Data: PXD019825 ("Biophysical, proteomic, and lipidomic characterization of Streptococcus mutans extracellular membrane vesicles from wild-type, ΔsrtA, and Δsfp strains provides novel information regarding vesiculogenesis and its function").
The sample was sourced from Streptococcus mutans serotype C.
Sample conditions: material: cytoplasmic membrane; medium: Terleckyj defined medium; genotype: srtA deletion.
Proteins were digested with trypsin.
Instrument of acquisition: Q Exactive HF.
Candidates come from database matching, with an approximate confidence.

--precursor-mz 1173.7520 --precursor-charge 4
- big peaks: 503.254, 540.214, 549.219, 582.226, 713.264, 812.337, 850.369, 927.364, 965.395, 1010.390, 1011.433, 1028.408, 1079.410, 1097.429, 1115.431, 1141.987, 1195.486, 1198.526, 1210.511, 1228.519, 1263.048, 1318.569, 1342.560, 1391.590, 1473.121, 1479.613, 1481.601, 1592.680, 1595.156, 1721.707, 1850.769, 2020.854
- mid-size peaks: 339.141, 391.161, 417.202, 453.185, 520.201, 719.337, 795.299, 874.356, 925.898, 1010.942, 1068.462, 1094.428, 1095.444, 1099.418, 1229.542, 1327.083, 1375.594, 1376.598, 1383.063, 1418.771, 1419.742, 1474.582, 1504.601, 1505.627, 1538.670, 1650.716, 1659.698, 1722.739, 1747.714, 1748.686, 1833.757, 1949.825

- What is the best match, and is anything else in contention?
  - SNHNEMVDTSIFENEYEQELFDAVEELHFTEDMTDNVDR: 0.99

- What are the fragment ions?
  1342.56 y11, 1479.61 y12, 812.34 b7, 1210.51 b11-H2O, 503.25 y4, 1195.49 y10, 1097.43 b10-H2O, 713.26 b6, 850.37 y7, 1198.53 y20++, 1850.77 y15, 927.36 b8, 1115.43 b10, 1141.99 y19++, 965.40 y8, 1228.52 b11, 1473.12 y24++, 1318.57 y22-NH3++, 1592.68 y13, 1721.71 y14, 582.23 b5, 1391.59 y23++, 2020.85 y17, 1011.43 b17-H2O++, 1263.05 y21++, 1028.41 b9, 549.22 b10-H2O++, 1010.39 b9-H2O, 1504.60 b13, 453.19 b4, 925.90 y15++, 1010.94 y17++, 719.34 y6, 1376.60 b12 isotope, 1383.06 y23-NH3++, 1375.59 b12, 1068.46 y18++, 1327.08 y22++, 1747.71 b15, 874.36 b15++, 520.20 int. FENE, 1833.76 y15-NH3, 795.30 b7-NH3, 391.16 int. FEN, 1094.43 y9, 1650.72 y27-NH3++, 1949.83 y16, 339.14 b3

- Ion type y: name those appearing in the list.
  y4, y6, y7, y8, y9, y10, y11, y12, y13, y14, y15, y16, y17, y18, y19, y20, y21, y22, y23 and y24.